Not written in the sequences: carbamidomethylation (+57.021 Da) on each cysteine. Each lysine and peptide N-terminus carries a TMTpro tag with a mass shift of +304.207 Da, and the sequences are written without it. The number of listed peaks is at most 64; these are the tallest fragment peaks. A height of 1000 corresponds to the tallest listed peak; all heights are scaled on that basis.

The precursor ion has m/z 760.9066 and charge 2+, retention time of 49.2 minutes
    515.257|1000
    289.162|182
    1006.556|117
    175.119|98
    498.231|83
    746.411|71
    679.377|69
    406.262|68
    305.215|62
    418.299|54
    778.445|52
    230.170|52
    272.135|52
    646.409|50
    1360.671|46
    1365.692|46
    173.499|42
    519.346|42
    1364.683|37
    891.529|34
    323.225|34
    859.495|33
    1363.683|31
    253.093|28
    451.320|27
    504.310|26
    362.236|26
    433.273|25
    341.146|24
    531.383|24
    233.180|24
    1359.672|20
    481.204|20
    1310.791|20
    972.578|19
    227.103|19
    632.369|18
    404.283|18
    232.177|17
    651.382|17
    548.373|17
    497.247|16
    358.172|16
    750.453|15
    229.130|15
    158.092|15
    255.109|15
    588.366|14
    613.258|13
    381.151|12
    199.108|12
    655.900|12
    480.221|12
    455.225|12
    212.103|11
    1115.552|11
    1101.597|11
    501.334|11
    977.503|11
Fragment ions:
158.092	y(1)-NH3
175.119	y(1)
199.108	int. PE-CO
227.103	int. PE
272.135	y(2)-NH3
289.162	y(2)
305.215	tag ion
341.146	int. PEN
406.262	b(1)
497.247	y(4)-H2O
498.231	y(4)-NH3
501.334	b(2)-H2O
515.257	y(4)
519.346	b(2)
613.258	y(5)-NH3
651.382	a(3)
679.377	b(3)
750.453	a(4)
778.445	b(4)
891.529	b(5)
1006.556	b(6)
1115.552	y(9)
Interpretation: TLCVIDPENR
Estimated confidence: very high, 99%
Mods: only the fixed ones
Formula: C58[13C]7H110N16[15N]2O21S
Theoretical neutral mass: 1519.7989 Da
Precursor mass error: -0.2 ppm
Bonds covered: 8 of 9
Source protein: 3',5'-cyclic-AMP phosphodiesterase 4B (Pde4b, P14646)
Location: 707-716
Observed mass: 1519.799 Da
Residues the ladder does not order: P7-E8

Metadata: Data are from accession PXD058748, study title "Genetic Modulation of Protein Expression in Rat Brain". Sample species: Rattus norvegicus. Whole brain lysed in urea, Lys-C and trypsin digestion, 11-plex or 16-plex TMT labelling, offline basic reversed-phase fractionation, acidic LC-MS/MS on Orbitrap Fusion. Recorded for this sample: material: whole brain. Protein digestion was performed with trypsin. Instrument: Orbitrap Fusion; fragmentation: HCD.